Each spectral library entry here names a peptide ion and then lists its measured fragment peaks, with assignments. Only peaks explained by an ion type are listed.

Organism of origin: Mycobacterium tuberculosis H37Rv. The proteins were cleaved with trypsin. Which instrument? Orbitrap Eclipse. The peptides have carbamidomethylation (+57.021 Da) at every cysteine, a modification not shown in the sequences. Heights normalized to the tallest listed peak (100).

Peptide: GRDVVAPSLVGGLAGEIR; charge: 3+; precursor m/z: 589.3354
(175.119,60) y1
(228.134,32) int(GGL)
(288.204,18) y2
(474.268,33) y4
(545.305,37) y5
(598.333,29) b6
(715.411,27) y7
(764.407,39) b8-H2O
(772.433,100) y8
(782.421,37) b8
(867.503,39) a9
(871.503,27) y9
(895.501,50) b9
Est. probability: 99%

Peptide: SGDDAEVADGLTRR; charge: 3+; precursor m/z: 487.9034
(117.066,20) a2
(145.061,29) b2
(159.077,10) int(DA-CO)
(171.113,5) int(VA)
(175.120,24) y1
(187.072,8) int(DA)
(201.088,8) int(AE)
(215.140,10) int(LT)
(231.062,6) int(DD)
(260.089,25) b3
(288.083,7) int(GDD)
(301.692,100) y5^2
(316.115,7) int(DAE)
(371.194,5) int(AEVA)
(375.117,7) b4
(394.725,19) y7^2
(415.244,6) y3-NH3
(431.143,5) int(DDAE)
(444.260,50) y8^2
(499.777,14) y9-H2O^2
(508.782,52) y9^2
(544.300,96) y10^2
(585.353,10) y5-NH3
(593.306,8) y11-NH3^2
(601.814,74) y11^2
(650.319,9) y12-H2O^2
(659.328,73) y12^2
(678.835,9) y13-H2O^2
(687.839,53) y13^2
(700.375,10) y6-NH3
(771.419,17) y7-NH3
(788.437,5) y7
(870.486,10) y8-NH3
Est. probability: 99%

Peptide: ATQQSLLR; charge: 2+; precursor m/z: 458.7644
(145.098,8) a2
(155.081,21) b2-H2O
(158.093,11) y1-NH3
(173.092,9) b2
(175.119,64) y1
(271.178,8) y2-NH3
(288.204,100) y2
(363.718,18) y6-H2O^2
(488.321,17) y4
(616.379,24) y5
(727.416,9) y6-NH3
(744.437,19) y6
Est. probability: 98%